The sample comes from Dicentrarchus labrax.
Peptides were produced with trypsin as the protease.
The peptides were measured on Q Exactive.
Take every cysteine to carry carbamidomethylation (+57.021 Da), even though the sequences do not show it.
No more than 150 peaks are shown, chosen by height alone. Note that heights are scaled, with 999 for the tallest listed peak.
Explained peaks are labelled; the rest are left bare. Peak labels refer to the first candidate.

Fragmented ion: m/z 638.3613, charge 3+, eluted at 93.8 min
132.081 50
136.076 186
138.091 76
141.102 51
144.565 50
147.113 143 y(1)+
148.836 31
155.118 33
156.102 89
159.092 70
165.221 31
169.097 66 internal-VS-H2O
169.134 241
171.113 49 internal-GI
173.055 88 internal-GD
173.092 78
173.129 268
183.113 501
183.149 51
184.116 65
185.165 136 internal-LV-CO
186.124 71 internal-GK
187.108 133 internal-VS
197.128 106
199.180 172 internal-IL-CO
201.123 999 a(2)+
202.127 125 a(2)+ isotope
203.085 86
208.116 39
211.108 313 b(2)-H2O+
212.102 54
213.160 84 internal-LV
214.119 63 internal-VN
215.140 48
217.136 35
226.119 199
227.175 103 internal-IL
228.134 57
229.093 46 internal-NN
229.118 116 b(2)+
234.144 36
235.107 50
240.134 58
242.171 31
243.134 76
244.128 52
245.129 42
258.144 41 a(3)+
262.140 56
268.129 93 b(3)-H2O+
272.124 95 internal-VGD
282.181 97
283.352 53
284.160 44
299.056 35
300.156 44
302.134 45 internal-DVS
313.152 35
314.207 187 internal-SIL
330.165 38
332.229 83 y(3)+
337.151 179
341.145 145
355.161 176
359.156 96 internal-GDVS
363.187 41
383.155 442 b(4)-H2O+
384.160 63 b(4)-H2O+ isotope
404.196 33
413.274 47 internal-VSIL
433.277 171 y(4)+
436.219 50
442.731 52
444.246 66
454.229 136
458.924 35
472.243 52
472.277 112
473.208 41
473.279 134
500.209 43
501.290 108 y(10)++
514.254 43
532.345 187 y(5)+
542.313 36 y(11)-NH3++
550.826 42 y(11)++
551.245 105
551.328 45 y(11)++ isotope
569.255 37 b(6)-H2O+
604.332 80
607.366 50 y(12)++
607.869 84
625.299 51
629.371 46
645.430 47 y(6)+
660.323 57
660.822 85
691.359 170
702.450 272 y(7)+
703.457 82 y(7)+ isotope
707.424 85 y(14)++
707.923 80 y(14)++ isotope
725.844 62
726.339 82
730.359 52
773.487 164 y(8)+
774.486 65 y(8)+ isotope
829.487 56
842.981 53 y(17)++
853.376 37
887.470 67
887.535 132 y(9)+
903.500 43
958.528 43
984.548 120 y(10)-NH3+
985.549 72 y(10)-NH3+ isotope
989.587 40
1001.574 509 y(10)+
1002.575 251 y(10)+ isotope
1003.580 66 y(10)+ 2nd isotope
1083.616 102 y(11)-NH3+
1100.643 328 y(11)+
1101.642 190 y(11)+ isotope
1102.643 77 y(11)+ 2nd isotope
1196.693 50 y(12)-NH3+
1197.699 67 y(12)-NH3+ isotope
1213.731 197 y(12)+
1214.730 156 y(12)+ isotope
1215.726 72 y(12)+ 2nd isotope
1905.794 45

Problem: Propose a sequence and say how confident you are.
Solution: EVGDVSILVNNAGIVTGKK
P(correct): 0.99

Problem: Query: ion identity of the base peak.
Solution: The peak at m/z 201.123 belongs to a(2)+, i.e. the first 2 residues (EV), charge 1+, minus CO.

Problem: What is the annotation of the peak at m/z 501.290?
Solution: The ion y(10)++ gives the peak at m/z 501.290; it corresponds to the last 10 residues (NNAGIVTGKK), charge 2+.

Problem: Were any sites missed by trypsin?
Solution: Yes, 1; the enzyme did not cut after K18.